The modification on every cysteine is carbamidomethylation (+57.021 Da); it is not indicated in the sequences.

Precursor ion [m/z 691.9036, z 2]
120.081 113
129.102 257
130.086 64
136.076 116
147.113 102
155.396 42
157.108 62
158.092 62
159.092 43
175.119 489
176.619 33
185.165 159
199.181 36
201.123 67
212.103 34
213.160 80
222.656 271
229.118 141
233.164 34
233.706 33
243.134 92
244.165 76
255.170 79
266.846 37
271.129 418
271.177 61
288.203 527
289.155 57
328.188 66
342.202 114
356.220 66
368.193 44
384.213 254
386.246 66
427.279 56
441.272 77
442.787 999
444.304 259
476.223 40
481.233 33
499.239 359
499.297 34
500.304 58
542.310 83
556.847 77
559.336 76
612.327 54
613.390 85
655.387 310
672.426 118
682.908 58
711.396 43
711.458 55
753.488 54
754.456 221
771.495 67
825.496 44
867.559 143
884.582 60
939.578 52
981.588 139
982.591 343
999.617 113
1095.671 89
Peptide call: [+42.0106]-EVIDLVLDRIR
Chance of being right: 0.35
Other possibilities: [+42.0106]-EIVDLVLDRIR (0.35); something else (0.30)
These differ by one swap of neighbours.
Precursor neutral mass: 1381.793 Da
Assigned peaks for the leading candidate: 157.108 is y1-H2O, 158.092 is y1-NH3, 175.119 is y1, 185.165 is int VI-CO, 201.123 is int ID-CO, 213.160 is int VI, 229.118 is int ID, 243.134 is a2, 271.129 is b2, 271.177 is y2-NH3, 288.203 is y2, 328.188 is int VID, 342.202 is int IDL, 356.220 is a3, 384.213 is b3, 386.246 is y6++, 427.279 is y3-NH3, 441.272 is int VIDL, 442.787 is y7++, 444.304 is y3, 481.233 is b4-H2O, 499.239 is b4, 500.304 is y8++, 542.310 is y4-NH3, 556.847 is y9++, 559.336 is y4, 612.327 is b5, 655.387 is y5-NH3, 672.426 is y5, 682.908 is p-H2O++, 711.396 is b6, 753.488 is y6-H2O, 754.456 is y6-NH3, 771.495 is y6, 884.582 is y7, 981.588 is y8-H2O, 1095.671 is y9-NH3

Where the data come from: Taxon: Homo sapiens. Recorded for this sample: clinical group: histologically normal; time: fetal; material: gut; extract: basic reversed-phase peptide fractionation; method: basic reversed-phase fractionation, LTQ Orbitrap Elite; fraction: 01. Proteolytic enzyme: trypsin. Fragmentation = HCD.